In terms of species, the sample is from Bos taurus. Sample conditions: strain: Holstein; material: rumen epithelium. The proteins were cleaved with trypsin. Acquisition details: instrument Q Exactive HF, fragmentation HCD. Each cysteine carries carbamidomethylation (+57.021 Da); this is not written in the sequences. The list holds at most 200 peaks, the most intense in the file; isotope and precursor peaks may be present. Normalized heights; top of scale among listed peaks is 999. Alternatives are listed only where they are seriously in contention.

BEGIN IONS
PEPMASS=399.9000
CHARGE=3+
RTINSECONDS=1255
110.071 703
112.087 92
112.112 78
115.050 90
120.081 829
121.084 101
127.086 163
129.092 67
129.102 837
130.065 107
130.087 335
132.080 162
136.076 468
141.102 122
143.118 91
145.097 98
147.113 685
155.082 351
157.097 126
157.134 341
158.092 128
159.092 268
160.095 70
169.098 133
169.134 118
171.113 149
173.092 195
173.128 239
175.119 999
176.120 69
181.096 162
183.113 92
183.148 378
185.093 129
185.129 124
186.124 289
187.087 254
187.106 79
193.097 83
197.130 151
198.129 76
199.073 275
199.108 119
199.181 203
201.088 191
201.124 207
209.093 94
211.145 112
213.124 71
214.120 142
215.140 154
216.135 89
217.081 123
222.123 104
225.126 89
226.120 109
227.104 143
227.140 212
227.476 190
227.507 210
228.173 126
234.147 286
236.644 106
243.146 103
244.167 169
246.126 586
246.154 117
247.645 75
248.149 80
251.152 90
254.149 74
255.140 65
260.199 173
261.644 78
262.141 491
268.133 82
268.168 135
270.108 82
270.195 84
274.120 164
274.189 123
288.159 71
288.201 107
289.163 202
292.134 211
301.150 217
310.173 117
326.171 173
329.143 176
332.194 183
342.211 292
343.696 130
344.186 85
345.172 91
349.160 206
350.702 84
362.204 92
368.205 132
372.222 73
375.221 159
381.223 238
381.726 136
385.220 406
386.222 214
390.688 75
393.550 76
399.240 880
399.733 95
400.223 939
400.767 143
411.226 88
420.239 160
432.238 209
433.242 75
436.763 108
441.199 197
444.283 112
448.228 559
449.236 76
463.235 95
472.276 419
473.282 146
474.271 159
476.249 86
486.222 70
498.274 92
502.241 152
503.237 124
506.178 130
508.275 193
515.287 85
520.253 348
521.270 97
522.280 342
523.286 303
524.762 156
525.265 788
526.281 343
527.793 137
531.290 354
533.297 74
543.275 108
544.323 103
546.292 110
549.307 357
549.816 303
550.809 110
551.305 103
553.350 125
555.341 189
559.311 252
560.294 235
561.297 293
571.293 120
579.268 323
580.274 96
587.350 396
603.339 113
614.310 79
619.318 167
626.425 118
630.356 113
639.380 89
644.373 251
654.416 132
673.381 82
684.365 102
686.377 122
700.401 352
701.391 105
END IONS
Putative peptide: NKVPSLSPIDK
Chance of being right: 90%
Other candidates: none close
Modified residues: none
Calculated mass: 1196.6765 Da
Protein: Myosin IB (MYO1B, A0ABI0NT79)
Species: Bos taurus
Precursor neutral mass: 1196.678 Da
Peaks accounted for:
y1-H2O: 129.102
y1-NH3: 130.087
y1: 147.113
b2-NH3: 226.120
y4++: 236.644
b2: 243.146
b5-NH3++: 255.140
y2: 262.141
b3: 342.211
y3: 375.221
y4: 472.276
y4 iso1: 473.282
y5: 559.311
b6: 639.380
Probably co-isolated: RLDHLQWAR/3 at m/z 398.89, with y1 175.119, y2 246.154, b3 385.220, y3 432.238, b4 522.280, y4 560.294, y5 673.381